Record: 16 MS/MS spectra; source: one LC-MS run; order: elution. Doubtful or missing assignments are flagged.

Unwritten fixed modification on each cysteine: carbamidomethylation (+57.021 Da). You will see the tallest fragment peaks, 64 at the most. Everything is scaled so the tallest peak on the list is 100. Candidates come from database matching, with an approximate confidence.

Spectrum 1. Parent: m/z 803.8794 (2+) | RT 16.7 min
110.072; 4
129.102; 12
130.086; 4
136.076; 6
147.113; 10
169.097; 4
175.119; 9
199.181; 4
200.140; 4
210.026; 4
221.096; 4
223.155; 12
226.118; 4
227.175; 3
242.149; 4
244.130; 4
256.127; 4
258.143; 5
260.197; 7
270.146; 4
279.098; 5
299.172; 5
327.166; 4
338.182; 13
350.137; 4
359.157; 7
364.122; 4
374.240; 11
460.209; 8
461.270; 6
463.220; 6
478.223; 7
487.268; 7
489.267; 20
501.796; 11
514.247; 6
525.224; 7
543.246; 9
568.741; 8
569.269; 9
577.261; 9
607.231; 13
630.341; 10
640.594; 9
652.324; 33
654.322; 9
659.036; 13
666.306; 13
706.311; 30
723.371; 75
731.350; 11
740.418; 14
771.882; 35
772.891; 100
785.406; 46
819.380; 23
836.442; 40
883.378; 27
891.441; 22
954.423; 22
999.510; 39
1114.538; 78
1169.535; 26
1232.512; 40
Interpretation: M[Oxidation]TDKDYIAYDNIK isolated at M+1 - 99%
Fragment ions: 147.113 -> y1 +K; 260.197 -> y2 +I; 374.240 -> y3 +N; 489.267 -> y4 +D; 652.324 -> y5 +Y; 723.371 -> y6 +A; 836.442 -> y7 +I; 999.510 -> y8 +Y; 1114.538 -> y9 +D; 364.122 -> b3 +M[Oxidation]TD; 607.231 -> b5 +KD; 883.378 -> b7 +YI; 954.423 -> b8 +A; 1232.512 -> b10 +YD; 129.102 -> y1-H2O; 130.086 -> y1-NH3; 221.096 -> a2; 244.130 -> internal DK; 279.098 -> internal DY; 350.137 -> internal AYD; 359.157 -> internal DKD; 463.220 -> internal DYIA; 136.076 -> immonium Y

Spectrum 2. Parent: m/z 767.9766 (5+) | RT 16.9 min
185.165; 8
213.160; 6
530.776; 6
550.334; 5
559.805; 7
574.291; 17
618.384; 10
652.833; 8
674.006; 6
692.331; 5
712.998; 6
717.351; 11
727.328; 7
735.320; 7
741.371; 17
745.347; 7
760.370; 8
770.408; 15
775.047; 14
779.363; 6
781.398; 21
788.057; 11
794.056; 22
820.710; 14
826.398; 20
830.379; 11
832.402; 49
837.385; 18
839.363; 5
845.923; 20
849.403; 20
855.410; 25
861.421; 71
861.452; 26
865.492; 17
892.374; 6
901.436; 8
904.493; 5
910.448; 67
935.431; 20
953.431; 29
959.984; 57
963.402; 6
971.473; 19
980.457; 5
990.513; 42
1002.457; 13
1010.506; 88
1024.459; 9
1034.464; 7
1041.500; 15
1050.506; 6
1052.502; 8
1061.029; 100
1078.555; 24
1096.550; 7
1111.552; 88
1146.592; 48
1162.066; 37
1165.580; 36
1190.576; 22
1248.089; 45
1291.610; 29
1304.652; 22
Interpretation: VLLSHPTSSSSSASN[Deamidated]GTTTTVEEKEGEKEGADVSTAIK - 80%; else VLLSHPTSSSSSASNGTTTTVEEKEGEKEGADVSTAIK isolated at M+1 - 5%
The 1 Da shift has two readings: isotope or deamidation.
Fragment ions, taking the likeliest candidate: 618.384 -> y6; 861.452 -> y9 +GAD; 990.513 -> y10 +E; 559.805 -> y11^2 +K; 1304.652 -> y13 +GE; 652.833 -> y13^2; 717.351 -> y14^2 +E; 781.398 -> y15^2 +K; 845.923 -> y16^2 +E; 910.448 -> y17^2 +E; 959.984 -> y18^2 +V; 1010.506 -> y19^2 +T; 674.006 -> y19^3; 1061.029 -> y20^2 +T; 1111.552 -> y21^2 +T; 741.371 -> y21^3; 1162.066 -> y22^2 +T; 775.047 -> y22^3; 1190.576 -> y23^2 +G; 794.056 -> y23^3; 1248.089 -> y24^2 +N[Deamidated]; 832.402 -> y24^3; 1291.610 -> y25^2 +S; 861.421 -> y25^3; 213.160 -> b2 +VL; 550.334 -> b5 +LSH; 1096.550 -> b11; 901.436 -> y17-H2O^2; 1052.502 -> y20-NH3^2; 904.493 -> b9-H2O; 1078.555 -> b11-H2O; 1165.580 -> b12-H2O; 849.403 -> b18-H2O^2; 185.165 -> a2

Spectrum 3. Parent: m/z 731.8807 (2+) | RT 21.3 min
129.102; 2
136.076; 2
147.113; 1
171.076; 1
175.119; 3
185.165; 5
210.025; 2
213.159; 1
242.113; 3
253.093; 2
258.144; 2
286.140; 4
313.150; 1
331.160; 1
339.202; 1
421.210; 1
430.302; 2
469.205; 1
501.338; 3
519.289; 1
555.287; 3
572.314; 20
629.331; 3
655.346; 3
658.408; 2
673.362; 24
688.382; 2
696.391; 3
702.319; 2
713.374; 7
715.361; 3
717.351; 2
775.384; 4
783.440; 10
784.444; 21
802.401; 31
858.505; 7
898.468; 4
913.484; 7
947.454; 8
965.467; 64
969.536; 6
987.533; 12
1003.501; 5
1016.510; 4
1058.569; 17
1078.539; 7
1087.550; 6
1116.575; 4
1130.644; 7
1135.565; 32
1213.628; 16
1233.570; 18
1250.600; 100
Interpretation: LVN[Deamidated]GLYETPSNVR - 90%
Fragment ions: 175.119 -> y1 +R; 572.314 -> y5; 673.362 -> y6 +T; 802.401 -> y7 +E; 965.467 -> y8 +Y; 1135.565 -> y10 +GL; 1250.600 -> y11 +N[Deamidated]; 213.159 -> b2 +LV; 555.287 -> y5-NH3; 655.346 -> y6-H2O; 947.454 -> y8-H2O; 1233.570 -> y11-NH3; 185.165 -> a2; 286.140 -> internal N[Deamidated]GL; 136.076 -> immonium Y

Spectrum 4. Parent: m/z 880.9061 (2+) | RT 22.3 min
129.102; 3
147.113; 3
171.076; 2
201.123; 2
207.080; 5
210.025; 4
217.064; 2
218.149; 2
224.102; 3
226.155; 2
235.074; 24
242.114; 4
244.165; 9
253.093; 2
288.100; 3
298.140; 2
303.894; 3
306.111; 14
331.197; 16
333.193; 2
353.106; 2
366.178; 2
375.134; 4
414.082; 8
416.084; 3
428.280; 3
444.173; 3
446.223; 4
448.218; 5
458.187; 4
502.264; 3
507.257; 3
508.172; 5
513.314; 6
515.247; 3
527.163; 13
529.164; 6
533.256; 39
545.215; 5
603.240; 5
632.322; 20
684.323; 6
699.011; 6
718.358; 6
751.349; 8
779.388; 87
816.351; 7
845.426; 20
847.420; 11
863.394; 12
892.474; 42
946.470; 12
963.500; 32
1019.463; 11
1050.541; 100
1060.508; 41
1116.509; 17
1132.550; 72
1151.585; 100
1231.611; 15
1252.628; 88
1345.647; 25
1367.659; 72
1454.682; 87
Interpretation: M[Oxidation]SASDTTSAIFVSDSPK isolated at M+1 - 99%
Fragment ions: 147.113 -> y1 +K; 244.165 -> y2 +P; 331.197 -> y3 +S; 446.223 -> y4 +D; 533.256 -> y5 +S; 632.322 -> y6 +V; 779.388 -> y7 +F; 892.474 -> y8 +I; 963.500 -> y9 +A; 1050.541 -> y10 +S; 1151.585 -> y11 +T; 1252.628 -> y12 +T; 1367.659 -> y13 +D; 1454.682 -> y14 +S; 235.074 -> b2 +M[Oxidation]S; 306.111 -> b3 +A; 508.172 -> b5 +SD; 129.102 -> y1-H2O; 226.155 -> y2-H2O; 515.247 -> y5-H2O; 946.470 -> y9-NH3; 171.076 -> b2-CH4SO; 217.064 -> b2-H2O; 242.114 -> b3-CH4SO; 288.100 -> b3-H2O; 375.134 -> b4-H2O; 444.173 -> b5-CH4SO; 545.215 -> b6-CH4SO; 207.080 -> a2

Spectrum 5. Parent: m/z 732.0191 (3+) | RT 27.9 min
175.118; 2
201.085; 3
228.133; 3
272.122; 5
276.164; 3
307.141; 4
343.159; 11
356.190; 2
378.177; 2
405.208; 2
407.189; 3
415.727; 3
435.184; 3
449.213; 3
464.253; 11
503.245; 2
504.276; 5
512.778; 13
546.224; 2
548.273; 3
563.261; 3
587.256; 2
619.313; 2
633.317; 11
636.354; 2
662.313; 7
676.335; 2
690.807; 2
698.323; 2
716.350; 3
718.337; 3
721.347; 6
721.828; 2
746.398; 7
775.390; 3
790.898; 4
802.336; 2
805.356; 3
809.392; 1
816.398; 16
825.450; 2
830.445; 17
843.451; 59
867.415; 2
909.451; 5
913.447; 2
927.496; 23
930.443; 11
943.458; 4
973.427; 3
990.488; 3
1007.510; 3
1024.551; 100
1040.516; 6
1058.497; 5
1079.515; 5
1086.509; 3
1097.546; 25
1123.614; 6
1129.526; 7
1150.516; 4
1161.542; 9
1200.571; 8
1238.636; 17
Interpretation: AEAYIAGQN[Deamidated]LGNM[Oxidation]PIEVETR isolated at M+1 - 45%; else AEAYIAGQ[Deamidated]NLGNM[Oxidation]PIEVETR isolated at M+1 - 30%; else AEAYIAGQNLGNM[Oxidation]PIEVETR isolated at M+2 - 10%
The 1 Da shift has two readings: isotope or deamidation.
Fragment ions, taking the likeliest candidate: 175.118 -> y1 +R; 276.164 -> y2 +T; 405.208 -> y3 +E; 504.276 -> y4 +V; 633.317 -> y5 +E; 746.398 -> y6 +I; 843.451 -> y7 +P; 990.488 -> y8 +M[Oxidation]; 1161.542 -> y10 +GN; 201.085 -> b2 +AE; 272.122 -> b3 +A; 435.184 -> b4 +Y; 548.273 -> b5 +I; 619.313 -> b6 +A; 676.335 -> b7 +G; 825.450 -> y7-H2O; 1086.509 -> y9-H2O; 1097.546 -> y10-CH4SO; 407.189 -> a4

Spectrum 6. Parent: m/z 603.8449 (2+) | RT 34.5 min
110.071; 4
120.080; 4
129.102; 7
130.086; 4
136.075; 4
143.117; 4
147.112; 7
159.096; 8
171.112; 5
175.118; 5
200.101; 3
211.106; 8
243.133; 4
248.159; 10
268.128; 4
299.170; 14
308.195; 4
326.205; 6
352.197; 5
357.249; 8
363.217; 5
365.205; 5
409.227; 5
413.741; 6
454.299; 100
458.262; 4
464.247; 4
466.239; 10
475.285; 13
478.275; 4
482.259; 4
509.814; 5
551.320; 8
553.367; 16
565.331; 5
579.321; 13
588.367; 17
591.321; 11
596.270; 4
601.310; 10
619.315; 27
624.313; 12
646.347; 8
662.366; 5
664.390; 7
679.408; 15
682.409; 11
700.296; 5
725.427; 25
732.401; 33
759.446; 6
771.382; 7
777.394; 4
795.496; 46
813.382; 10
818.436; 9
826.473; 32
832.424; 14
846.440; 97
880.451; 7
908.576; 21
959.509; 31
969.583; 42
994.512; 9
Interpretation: IN[Ammonia-loss]GLTHLNITK - 70%
Fragment ions: 147.112 -> y1 +K; 248.159 -> y2 +T; 475.285 -> y4 +NI; 588.367 -> y5 +L; 725.427 -> y6 +H; 363.217 -> y6^2; 826.473 -> y7 +T; 413.741 -> y7^2; 211.106 -> b2 +IN[Ammonia-loss]; 268.128 -> b3 +G; 482.259 -> b5 +LT; 619.315 -> b6 +H; 732.401 -> b7 +L; 846.440 -> b8 +N; 129.102 -> y1-H2O; 130.086 -> y1-NH3; 458.262 -> y4-NH3; 464.247 -> b5-H2O; 601.310 -> b6-H2O; 591.321 -> a6; 352.197 -> internal LTH; 466.239 -> internal THLN; 478.275 -> internal HLNI; 110.071 -> immonium H

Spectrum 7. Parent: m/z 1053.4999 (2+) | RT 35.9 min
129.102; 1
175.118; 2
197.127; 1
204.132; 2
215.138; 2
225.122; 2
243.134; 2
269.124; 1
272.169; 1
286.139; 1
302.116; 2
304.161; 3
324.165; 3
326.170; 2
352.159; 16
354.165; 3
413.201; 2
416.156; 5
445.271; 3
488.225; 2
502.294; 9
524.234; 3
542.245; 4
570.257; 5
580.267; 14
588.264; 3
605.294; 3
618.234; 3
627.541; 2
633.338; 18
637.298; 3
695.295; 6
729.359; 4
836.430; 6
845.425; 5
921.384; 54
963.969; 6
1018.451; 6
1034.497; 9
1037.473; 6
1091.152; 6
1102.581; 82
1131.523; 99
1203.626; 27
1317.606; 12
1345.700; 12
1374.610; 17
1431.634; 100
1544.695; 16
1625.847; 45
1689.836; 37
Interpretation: ELESTLGGGEPLPEDFEER isolated at M+2 - 99%
Fragment ions: 175.118 -> y1 +R; 304.161 -> y2 +E; 580.267 -> y4 +FE; 695.295 -> y5 +D; 921.384 -> y7 +PE; 1034.497 -> y8 +L; 1131.523 -> y9 +P; 1317.606 -> y11 +GE; 1374.610 -> y12 +G; 1431.634 -> y13 +G; 1544.695 -> y14 +L; 243.134 -> b2 +EL; 225.122 -> b2-H2O; 354.165 -> b3-H2O; 542.245 -> b5-H2O; 215.138 -> a2; 618.234 -> internal PEDFE

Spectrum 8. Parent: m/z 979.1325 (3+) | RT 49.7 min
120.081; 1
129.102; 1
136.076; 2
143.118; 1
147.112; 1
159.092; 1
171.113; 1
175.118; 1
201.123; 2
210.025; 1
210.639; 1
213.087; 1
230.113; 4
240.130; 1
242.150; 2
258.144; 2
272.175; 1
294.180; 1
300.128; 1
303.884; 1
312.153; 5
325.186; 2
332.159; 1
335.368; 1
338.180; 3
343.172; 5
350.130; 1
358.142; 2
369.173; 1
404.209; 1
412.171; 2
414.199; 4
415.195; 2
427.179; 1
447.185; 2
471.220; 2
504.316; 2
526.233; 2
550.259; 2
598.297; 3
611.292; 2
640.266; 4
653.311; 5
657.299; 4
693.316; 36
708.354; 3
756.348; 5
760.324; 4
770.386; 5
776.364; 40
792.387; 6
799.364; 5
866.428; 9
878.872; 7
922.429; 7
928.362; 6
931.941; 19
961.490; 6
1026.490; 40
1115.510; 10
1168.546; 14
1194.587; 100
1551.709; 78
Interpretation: VENAGWIWDPVDPMEPAPHVPEEYR isolated at M+2 - 99%
Fragment ions: 175.118 -> y1 +R; 338.180 -> y2 +Y; 693.316 -> y5 +PEE; 792.387 -> y6 +V; 1026.490 -> y8 +PH; 1194.587 -> y10 +PA; 1551.709 -> y13 +PME; 776.364 -> y13^2; 931.941 -> y16^2 +PVD; 414.199 -> b4; 471.220 -> b5 +G; 657.299 -> b6 +W; 770.386 -> b7 +I; 1168.546 -> b10 +WDP; 653.311 -> y11-H2O^2; 640.266 -> b6-NH3; 201.123 -> a2; 213.087 -> internal DP; 312.153 -> internal DPV; 358.142 -> internal PME; 415.195 -> internal IWD; 427.179 -> internal DPVD; 526.233 -> internal PMEPA; 136.076 -> immonium Y; 159.092 -> immonium W

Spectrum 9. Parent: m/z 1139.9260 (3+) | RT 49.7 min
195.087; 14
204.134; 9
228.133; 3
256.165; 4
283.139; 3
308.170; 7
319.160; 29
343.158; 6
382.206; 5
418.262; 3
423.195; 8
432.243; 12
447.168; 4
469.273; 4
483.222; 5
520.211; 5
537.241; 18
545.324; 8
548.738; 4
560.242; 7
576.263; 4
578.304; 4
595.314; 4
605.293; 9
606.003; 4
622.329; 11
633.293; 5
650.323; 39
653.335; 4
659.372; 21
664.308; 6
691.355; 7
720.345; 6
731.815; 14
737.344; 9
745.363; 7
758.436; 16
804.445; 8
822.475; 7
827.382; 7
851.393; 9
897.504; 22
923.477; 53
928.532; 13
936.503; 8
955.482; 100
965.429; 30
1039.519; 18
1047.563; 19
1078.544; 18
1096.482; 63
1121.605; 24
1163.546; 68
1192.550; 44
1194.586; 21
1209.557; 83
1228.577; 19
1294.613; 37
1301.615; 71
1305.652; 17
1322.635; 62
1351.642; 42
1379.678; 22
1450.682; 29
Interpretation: GHLDNISNNMLIGAINIDNEKPNAVVNLLN[Deamidated]GK isolated at M+2 - 90%
Fragment ions: 204.134 -> y2 +GK; 319.160 -> y3 +N[Deamidated]; 432.243 -> y4 +L; 545.324 -> y5 +L; 659.372 -> y6 +N; 758.436 -> y7 +V; 928.532 -> y9 +AV; 1047.563 -> y20^2; 195.087 -> b2 +GH; 308.170 -> b3 +L; 423.195 -> b4 +D; 537.241 -> b5 +N; 650.323 -> b6 +I; 737.344 -> b7 +S; 851.393 -> b8 +N; 965.429 -> b9 +N; 483.222 -> b9^2; 1096.482 -> b10 +M; 548.738 -> b10^2; 1209.557 -> b11 +L; 605.293 -> b11^2; 1322.635 -> b12 +I; 1379.678 -> b13 +G; 1450.682 -> b14 +A; 520.211 -> b5-NH3; 633.293 -> b6-NH3; 1192.550 -> b11-NH3; 622.329 -> a6; 228.133 -> internal NI; 283.139 -> internal PNA; 343.158 -> internal LDN; 382.206 -> internal PNAV; 595.314 -> internal PNAVVN

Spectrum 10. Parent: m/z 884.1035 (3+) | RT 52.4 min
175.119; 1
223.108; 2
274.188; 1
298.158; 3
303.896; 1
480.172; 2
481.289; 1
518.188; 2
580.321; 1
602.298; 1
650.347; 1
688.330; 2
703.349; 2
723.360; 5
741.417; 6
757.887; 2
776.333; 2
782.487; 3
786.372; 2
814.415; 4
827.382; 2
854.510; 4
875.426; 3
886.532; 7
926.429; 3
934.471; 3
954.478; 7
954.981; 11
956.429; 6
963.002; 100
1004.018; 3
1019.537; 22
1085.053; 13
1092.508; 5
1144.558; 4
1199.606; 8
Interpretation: SYNDMLPSILNNMGPDSLNQLRR isolated at M+2 - 90%
Fragment ions: 175.119 -> y1 +R; 886.532 -> y7; 757.887 -> y13^2; 814.415 -> y14^2 +L; 963.002 -> y17^2 +PSI; 1019.537 -> y18^2 +L; 1085.053 -> y19^2 +M; 1199.606 -> y21^2 +ND; 480.172 -> b4; 954.478 -> y17-NH3^2; 223.108 -> a2; 954.981 -> y17-NH3^2 M+1

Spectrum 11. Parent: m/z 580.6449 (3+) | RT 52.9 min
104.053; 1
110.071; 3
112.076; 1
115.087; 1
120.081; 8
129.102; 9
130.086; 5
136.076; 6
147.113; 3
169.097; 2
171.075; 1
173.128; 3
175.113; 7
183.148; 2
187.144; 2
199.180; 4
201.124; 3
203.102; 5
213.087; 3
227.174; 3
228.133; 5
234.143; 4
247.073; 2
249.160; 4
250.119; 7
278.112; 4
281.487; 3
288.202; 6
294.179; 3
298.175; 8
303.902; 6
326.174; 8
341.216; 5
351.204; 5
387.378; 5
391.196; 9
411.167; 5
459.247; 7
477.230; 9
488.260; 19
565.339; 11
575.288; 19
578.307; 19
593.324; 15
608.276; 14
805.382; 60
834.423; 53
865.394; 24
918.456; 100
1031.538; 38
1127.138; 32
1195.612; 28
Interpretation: TTLLNYILTESHGFK isolated at M+3 - 90%; else TTLLN[Deamidated]YILTESHGFK isolated at M+2 - 10%
The 1 Da shift has two readings: isotope or deamidation.
Fragment ions, taking the likeliest candidate: 147.113 -> y1 +K; 294.179 -> y2 +F; 351.204 -> y3 +G; 488.260 -> y4 +H; 575.288 -> y5 +S; 805.382 -> y7 +TE; 918.456 -> y8 +L; 1031.538 -> y9 +I; 203.102 -> b2 +TT; 129.102 -> y1-H2O; 130.086 -> y1-NH3; 298.175 -> b3-H2O; 199.180 -> internal LL-CO; 227.174 -> internal LL; 228.133 -> internal LN; 250.119 -> internal NY-CO; 278.112 -> internal NY; 341.216 -> internal LLN; 391.196 -> internal LNY; 110.071 -> immonium H; 120.081 -> immonium F; 136.076 -> immonium Y

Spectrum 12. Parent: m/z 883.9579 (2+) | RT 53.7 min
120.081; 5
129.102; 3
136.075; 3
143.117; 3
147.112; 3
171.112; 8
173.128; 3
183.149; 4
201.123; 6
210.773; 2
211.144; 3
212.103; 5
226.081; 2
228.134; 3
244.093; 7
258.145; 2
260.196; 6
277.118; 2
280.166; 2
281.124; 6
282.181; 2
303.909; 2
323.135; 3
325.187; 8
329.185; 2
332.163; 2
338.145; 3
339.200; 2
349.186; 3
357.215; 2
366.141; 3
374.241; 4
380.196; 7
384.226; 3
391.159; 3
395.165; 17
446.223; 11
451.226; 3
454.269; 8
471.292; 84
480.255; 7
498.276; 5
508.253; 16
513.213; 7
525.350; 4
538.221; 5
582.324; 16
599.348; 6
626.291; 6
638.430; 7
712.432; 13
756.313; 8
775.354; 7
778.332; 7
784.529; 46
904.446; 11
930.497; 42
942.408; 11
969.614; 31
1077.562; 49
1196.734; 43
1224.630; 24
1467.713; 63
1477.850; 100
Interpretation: LSVGGEFFW[Dioxidation]LQPNLK - 90%
Fragment ions: 147.112 -> y1 +K; 260.196 -> y2 +L; 374.241 -> y3 +N; 471.292 -> y4 +P; 599.348 -> y5 +Q; 712.432 -> y6 +L; 930.497 -> y7 +W[Dioxidation]; 1077.562 -> y8 +F; 1224.630 -> y9 +F; 1467.713 -> y12 +GGE; 201.123 -> b2 +LS; 357.215 -> b4 +VG; 129.102 -> y1-H2O; 454.269 -> y4-NH3; 582.324 -> y5-NH3; 282.181 -> b3-H2O; 339.200 -> b4-H2O; 173.128 -> a2; 212.103 -> internal PN; 226.081 -> internal GGE-H2O; 228.134 -> internal NL; 244.093 -> internal GGE; 277.118 -> internal EF; 325.187 -> internal PNL; 366.141 -> internal FW[Dioxidation]; 391.159 -> internal GGEF; 513.213 -> internal FFW[Dioxidation]; 626.291 -> internal FFW[Dioxidation]L; 120.081 -> immonium F

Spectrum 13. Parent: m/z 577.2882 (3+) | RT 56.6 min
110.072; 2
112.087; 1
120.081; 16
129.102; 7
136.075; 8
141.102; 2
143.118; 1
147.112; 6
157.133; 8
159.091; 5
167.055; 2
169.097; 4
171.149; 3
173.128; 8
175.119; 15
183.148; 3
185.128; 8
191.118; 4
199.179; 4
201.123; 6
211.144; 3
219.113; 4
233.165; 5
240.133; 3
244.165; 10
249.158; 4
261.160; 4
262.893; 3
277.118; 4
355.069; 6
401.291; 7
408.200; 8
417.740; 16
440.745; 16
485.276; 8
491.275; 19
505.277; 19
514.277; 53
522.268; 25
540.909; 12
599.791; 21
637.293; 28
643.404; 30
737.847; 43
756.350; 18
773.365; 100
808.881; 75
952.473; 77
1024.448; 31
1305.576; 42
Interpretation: LAAFEALGNAIDFAER and a sodium ion in place of a proton (+21.982 Da), position not fixed by the fragments - 35%
Fragment ions: 175.119 -> y1 +R; 522.268 -> y4 +FAE; 637.293 -> y5 +D; 737.847 -> y13^2; 773.365 -> y14^2 +A; 808.881 -> y15^2 +A; 185.128 -> b2 +LA; 157.133 -> a2; 112.087 -> immonium R-NH3; 120.081 -> immonium F

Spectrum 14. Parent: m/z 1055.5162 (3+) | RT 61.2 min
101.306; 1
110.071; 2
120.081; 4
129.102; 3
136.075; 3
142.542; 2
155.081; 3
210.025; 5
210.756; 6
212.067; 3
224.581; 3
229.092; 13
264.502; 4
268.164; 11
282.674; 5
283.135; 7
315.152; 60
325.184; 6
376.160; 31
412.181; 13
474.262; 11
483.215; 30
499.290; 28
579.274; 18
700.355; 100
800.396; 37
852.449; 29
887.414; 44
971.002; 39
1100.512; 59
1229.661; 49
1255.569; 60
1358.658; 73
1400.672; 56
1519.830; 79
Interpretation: NNFFLGAYNAVINEASSLHNVSPNDAIDR isolated at M+2 - 50%
Fragment ions: 474.262 -> y4; 800.396 -> y7 +PND; 887.414 -> y8 +S; 1100.512 -> y10 +NV; 229.092 -> b2 +NN; 376.160 -> b3 +F; 1255.569 -> y24-NH3^2; 212.067 -> b2-NH3; 110.071 -> immonium H; 120.081 -> immonium F; 136.075 -> immonium Y

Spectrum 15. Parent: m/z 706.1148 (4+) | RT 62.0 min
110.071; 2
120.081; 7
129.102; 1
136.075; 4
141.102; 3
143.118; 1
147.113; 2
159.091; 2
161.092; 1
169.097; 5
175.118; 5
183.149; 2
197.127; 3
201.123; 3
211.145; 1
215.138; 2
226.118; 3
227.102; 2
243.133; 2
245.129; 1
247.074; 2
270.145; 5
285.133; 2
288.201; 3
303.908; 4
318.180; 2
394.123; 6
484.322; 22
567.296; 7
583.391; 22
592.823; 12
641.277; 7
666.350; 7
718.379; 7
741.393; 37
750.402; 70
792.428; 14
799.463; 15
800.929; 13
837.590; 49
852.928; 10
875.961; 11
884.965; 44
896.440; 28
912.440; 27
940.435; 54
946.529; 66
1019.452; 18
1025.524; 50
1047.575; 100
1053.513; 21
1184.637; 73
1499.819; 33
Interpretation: TSTSLEWLLPATPAFHTFSEVPVLR with a sodium ion in place of a proton (+21.982 Da) (unlocalised) - 90%
Fragment ions: 175.118 -> y1 +R; 288.201 -> y2 +L; 484.322 -> y4 +PV; 583.391 -> y5 +V; 799.463 -> y7 +SE; 946.529 -> y8 +F; 1047.575 -> y9 +T; 1184.637 -> y10 +H; 592.823 -> y10^2; 666.350 -> y11^2 +F; 750.402 -> y13^2 +PA; 800.929 -> y14^2 +T; 884.965 -> y16^2 +PA; 641.277 -> b6; 940.435 -> b8 +WL; 1053.513 -> b9 +L; 741.393 -> y13-H2O^2; 875.961 -> y16-H2O^2; 161.092 -> a2; 912.440 -> a8; 1025.524 -> a9; 141.102 -> internal PA-CO; 169.097 -> internal PA; 183.149 -> internal LP-CO; 197.127 -> internal VP; 201.123 -> internal SL; 211.145 -> internal LP; 270.145 -> internal PAT; 285.133 -> internal FH; 110.071 -> immonium H; 120.081 -> immonium F; 159.091 -> immonium W

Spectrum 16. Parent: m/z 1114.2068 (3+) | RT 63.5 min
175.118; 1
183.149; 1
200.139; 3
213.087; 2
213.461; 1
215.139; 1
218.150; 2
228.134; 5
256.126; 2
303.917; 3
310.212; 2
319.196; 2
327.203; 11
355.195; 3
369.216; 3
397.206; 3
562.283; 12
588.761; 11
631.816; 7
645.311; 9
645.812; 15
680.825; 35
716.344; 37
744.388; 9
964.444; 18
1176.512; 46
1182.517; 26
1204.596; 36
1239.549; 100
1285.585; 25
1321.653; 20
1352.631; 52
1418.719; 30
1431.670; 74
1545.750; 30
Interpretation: RWLAYCNPDLAALITETLGSDSW[Dioxidation]INETAK - 35%
Fragment ions: 218.150 -> y2 +AK; 319.196 -> y3 +T; 562.283 -> y5 +NE; 1182.517 -> y10; 1239.549 -> y11 +G; 1352.631 -> y12 +L; 964.444 -> b7; 1176.512 -> b9 +PD; 588.761 -> b9^2; 645.311 -> b10^2 +L; 680.825 -> b11^2 +A; 1431.670 -> b12 +A; 716.344 -> b12^2; 200.139 -> y2-H2O; 213.087 -> internal PD; 215.139 -> internal IT; 228.134 -> internal IN; 397.206 -> internal PDLA

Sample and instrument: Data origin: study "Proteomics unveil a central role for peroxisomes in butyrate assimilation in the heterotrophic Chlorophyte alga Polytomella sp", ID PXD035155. Origin (species): Polytomella sp. SAG 198.80. The sample: strain: SAG 198.80; material: cells; medium: HAP medium with acetate (1 gC/L); time: exponential growth phase. Protein digestion was performed with trypsin. MS instrument: Q Exactive HF.